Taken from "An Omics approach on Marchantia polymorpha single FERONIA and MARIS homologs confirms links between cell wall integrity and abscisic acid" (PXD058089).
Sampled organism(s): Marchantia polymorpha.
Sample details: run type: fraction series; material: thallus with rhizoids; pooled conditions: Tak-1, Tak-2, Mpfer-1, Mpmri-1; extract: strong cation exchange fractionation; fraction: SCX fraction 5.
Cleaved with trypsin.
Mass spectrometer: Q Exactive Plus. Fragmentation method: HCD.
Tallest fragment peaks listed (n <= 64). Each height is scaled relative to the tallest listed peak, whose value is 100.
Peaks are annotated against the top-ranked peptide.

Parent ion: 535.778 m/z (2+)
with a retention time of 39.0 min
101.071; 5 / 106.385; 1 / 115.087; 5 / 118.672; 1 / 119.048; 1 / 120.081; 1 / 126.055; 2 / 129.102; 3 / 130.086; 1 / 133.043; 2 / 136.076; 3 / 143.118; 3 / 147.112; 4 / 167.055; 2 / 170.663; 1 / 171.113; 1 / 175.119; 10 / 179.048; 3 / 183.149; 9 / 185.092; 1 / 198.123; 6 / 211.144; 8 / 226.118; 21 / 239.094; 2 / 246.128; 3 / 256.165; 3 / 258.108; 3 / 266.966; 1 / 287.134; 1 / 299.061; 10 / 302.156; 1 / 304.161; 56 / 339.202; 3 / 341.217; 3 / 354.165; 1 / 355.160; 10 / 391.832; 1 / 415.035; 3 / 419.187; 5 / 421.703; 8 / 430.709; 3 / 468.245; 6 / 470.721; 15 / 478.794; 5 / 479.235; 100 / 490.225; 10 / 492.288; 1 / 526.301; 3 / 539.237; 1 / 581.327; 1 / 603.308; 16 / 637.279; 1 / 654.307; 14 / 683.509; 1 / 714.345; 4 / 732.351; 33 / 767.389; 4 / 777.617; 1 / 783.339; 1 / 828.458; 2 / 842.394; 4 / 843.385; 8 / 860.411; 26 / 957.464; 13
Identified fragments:
- y1, 175.119
- y2, 304.161
- y3, 419.187
- y4, 490.225
- y5, 603.308
- y5++, 302.156
- y6, 732.351
- y7, 860.411
- y7++, 430.709
- y8, 957.464
- y8++, 479.235
- b2, 211.144
- b3, 339.202
- b4, 468.245
- b5, 581.327
- b7, 767.389
- y2-NH3, 287.134
- y6-H2O, 714.345
- y7-H2O, 842.394
- y7-NH3, 843.385
- y7-H2O++, 421.703
- y8-NH3++, 470.721
- a2, 183.149
- internal-PQ-CO, 198.123
- internal-PQ, 226.118
- internal-QE, 258.108
- internal-PQE, 355.160
- internal-PQELAD, 654.307
- Imm-Q, 101.071
Likeliest peptide: IPQELADER [0.99]
Modifications: none
Formula: C45H75N13O17
Theoretical neutral mass: 1069.5404 Da
Explained intensity: 83%
Backbone bonds with an ion: 8 of 8